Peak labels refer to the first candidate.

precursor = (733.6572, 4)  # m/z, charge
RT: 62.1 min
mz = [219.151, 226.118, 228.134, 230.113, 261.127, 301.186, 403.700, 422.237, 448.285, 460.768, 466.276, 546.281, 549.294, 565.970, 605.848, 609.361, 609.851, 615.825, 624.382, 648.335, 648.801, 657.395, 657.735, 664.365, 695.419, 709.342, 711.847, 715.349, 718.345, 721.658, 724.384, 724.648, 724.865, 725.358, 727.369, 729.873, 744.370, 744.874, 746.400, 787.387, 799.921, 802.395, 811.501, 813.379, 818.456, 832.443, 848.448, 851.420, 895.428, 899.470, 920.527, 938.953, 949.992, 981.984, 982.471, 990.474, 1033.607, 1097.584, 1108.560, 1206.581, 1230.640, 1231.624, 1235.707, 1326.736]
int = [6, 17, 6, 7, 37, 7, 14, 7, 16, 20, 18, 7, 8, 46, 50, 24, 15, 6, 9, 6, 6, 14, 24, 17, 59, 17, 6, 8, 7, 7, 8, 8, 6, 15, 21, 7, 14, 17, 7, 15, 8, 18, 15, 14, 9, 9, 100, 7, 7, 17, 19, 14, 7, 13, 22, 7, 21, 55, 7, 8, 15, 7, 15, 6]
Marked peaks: y17²⁺ 848.448, b7 695.419, y17³⁺ 565.970, b11 1033.607, b10²⁺ 460.768, b10 920.527, y4 466.276, int. APG 226.118, b13 1235.707, b6 624.382, y7 832.443, y16²⁺ 799.921, int. PVAPG 422.237, y12 1326.736
Interpretation: RLASPVAPGALTTPGGSAPAQVVHTQPPPR isolated at M+1 90%
Modified residues: none
Theoretical neutral mass: 2929.5886 Da
Residues the ladder does not order: R1-V6, P8-A10, G15-A18, P19-V23, H24-Q26, P27-R30

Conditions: The analysed material came from Homo sapiens. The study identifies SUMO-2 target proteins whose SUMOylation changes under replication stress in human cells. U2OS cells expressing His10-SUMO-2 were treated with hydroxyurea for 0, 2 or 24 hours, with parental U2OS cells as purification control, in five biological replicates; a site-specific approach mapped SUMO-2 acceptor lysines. Sample conditions: strain: U2OS; treatment: hydroxyurea; time: 2 h; extract: His10-SUMO-2 conjugate purification (denaturing). Cleavage enzyme: trypsin. Fragmentation method: HCD.